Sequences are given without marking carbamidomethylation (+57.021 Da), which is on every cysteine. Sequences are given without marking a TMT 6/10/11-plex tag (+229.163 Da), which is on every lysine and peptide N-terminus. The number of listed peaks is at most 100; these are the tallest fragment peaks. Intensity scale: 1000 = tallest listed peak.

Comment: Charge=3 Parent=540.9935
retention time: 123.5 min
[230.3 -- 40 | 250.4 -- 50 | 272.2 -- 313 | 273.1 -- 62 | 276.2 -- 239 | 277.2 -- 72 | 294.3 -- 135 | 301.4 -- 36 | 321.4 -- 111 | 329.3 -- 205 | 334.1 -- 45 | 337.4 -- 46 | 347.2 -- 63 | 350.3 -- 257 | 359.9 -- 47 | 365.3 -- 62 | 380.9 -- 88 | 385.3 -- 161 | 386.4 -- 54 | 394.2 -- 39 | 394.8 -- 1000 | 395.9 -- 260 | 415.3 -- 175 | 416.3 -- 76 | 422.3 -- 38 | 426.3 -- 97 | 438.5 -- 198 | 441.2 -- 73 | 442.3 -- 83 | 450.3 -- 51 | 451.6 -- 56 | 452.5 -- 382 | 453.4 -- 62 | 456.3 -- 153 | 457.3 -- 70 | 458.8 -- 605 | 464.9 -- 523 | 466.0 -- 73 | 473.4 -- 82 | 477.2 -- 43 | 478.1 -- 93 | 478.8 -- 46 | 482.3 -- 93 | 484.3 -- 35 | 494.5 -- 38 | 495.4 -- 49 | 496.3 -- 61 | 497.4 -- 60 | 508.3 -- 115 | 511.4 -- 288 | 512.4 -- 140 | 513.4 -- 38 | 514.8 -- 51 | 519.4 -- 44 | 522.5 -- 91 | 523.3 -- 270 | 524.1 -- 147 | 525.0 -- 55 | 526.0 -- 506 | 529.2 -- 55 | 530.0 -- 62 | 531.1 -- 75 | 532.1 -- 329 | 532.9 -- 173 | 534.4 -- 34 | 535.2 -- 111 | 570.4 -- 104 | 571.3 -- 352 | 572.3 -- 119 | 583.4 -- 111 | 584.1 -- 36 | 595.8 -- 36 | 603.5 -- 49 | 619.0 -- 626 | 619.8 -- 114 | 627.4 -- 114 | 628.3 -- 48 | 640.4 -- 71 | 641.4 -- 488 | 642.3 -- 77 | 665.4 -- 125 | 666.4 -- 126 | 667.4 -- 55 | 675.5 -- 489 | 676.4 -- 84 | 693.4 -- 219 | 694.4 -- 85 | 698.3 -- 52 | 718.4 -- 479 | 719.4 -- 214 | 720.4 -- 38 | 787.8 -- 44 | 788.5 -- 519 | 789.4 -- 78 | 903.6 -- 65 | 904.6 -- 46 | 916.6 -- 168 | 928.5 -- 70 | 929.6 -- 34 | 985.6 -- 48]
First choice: VPLPGPLFDALPR, 99%
PTMs: only the fixed ones | Error: -0.9 ppm | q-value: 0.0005 | Source protein: Inositol polyphosphate-4-phosphatase type I A (INPP4A, Q96PE3) | Protein positions: 772-784 | Neutral mass: 1619.959 Da | Stretches of unproven order: L3-P4, P6-L7, P12-R13
Assigned peaks: 272.2 y2, 385.3 y3, 456.3 y4, 571.3 y5, 718.4 y6, 928.5 y8, 464.9 y8^2, 985.6 y9, 329.3 b1, 426.3 b2, 693.4 b5, 903.6 b7, 452.5 b7^2, 526.0 b8^2, 583.4 b9^2, 619.0 b10^2, 675.5 b11^2, 666.4 b11-18^2, 511.4 a3, 535.2 parent-18^3, 386.4 y3 iso1, 572.3 y5 iso1, 694.4 b5 iso1, 719.4 y6 iso1, 904.6 b7 iso1, 929.6 y8 iso1

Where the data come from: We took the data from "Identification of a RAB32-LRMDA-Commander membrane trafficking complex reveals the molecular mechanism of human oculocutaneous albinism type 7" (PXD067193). Species sampled: Homo sapiens. Experimental condition: material: GFP-trap pulldown from cultured cells; treatment: GFP-trap pull-down; method: TMT 10plex, high-pH fractionated, SPS-MS3, Proteome Discoverer result file. The sample was digested using trypsin. Fragmentation method: CID. The fragment scans are low resolution (about ±0.5 m/z).